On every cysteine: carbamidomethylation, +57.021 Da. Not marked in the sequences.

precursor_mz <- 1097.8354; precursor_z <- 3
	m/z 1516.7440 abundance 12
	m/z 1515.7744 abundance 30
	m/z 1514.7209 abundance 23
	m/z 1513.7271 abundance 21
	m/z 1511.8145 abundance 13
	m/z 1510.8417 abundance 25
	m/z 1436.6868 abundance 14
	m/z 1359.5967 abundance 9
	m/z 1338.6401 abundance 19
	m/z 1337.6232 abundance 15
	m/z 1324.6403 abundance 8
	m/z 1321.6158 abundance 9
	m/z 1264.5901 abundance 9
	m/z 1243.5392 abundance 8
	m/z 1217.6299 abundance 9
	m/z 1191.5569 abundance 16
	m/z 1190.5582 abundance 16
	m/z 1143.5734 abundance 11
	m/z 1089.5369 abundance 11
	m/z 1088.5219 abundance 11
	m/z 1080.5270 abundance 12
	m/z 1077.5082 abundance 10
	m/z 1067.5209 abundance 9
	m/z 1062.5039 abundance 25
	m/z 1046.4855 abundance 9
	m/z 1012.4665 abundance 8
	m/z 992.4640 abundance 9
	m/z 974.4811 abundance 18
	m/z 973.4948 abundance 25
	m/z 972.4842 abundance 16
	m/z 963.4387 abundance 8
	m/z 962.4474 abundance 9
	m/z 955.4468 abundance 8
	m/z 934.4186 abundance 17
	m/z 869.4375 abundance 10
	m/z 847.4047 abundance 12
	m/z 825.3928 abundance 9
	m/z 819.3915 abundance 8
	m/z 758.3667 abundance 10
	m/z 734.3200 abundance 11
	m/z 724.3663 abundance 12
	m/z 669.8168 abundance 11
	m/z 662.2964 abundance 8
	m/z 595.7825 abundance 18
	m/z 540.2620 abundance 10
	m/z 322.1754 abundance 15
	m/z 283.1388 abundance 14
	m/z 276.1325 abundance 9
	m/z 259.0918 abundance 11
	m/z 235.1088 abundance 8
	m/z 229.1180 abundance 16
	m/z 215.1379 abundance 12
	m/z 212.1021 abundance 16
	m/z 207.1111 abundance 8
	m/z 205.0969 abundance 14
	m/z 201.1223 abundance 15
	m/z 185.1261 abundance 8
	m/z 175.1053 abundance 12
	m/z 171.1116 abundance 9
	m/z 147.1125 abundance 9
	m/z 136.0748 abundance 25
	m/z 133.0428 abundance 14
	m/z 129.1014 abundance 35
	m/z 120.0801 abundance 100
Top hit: IDFKDDLSGAQFVIDNPNAVTTCGCGSSFGV [fairly high, 90%]
Calculated mass: 3290.4860 Da; Error: -0.5 ppm; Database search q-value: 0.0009; Neutral mass: 3290.484 Da; Stretches of unproven order: I1-D2, F3-D6, S8-A10, I14-V20, T21-S28, G30-V31
Explained peaks: 120.0801 [immonium F] | 1062.5039 [b10] | 595.7825 [b11²⁺] | 1191.5569 [b11 iso1] | 229.1180 [b2] | 1190.5582 [b11] | 322.1754 [y3] | 201.1223 [a2] | 1337.6232 [b12] | 1436.6868 [b13] | 133.0428 [immonium C(cam)] | 283.1388 [int PNA] | 175.1053 [y2] | 847.4047 [b7] | 1080.5270 [b20²⁺] | 734.3200 [b6]

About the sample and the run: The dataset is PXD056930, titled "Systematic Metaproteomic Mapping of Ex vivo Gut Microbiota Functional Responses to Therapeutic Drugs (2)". The study tests how 312 therapeutic compounds affect the metaproteomes of six ex vivo cultured human gut microbiota, looking at functional redundancy and antimicrobial resistance proteins. This deposit holds two label-free runs from the drug-screen plates. Experimental condition: organism: human gut metagenome; material: feces (ex vivo cultured gut microbiota). Digestion of the proteins employed trypsin. MS instrument: Orbitrap Exploris 480 | fragmentation: HCD.